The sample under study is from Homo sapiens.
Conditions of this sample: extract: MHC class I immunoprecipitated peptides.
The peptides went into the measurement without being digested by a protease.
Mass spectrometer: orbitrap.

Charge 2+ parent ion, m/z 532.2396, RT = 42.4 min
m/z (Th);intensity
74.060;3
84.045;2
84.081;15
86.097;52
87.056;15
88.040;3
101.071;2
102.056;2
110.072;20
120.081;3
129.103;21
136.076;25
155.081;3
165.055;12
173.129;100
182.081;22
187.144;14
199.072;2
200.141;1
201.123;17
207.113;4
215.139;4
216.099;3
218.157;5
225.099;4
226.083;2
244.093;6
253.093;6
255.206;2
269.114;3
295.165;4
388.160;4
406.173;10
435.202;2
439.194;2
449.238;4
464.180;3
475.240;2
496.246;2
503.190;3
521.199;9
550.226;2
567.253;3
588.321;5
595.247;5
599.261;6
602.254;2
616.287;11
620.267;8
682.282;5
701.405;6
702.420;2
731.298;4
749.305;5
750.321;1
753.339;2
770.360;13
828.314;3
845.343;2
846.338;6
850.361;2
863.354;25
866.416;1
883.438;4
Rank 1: SLNEVDHSY
Chance of being right: 0.99
Modifications: none
Calculated mass: 1062.4618 Da
Mass error: +2.7 ppm
Bonds covered: 7 of 8
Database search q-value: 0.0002
Precursor neutral mass: 1062.465 Da
Ion assignments: 84.045: immonium E-H2O, 86.097: immonium L/I, 87.056: immonium N, 88.040: immonium D, 102.056: immonium E, 110.072: immonium H, 136.076: immonium Y, 173.129: a2, 182.081: y1, 201.123: b2, 216.099: int NE-CO, 225.099: int HS, 226.083: int NE-H2O, 244.093: int NE, 253.093: int DH, 269.114: y2, 388.160: y3-H2O, 406.173: y3, 439.194: int VDHS, 503.190: y4-H2O, 521.199: y4, 602.254: y5-H2O, 620.267: y5, 731.298: y6-H2O, 749.305: y6, 845.343: y7-H2O, 863.354: y7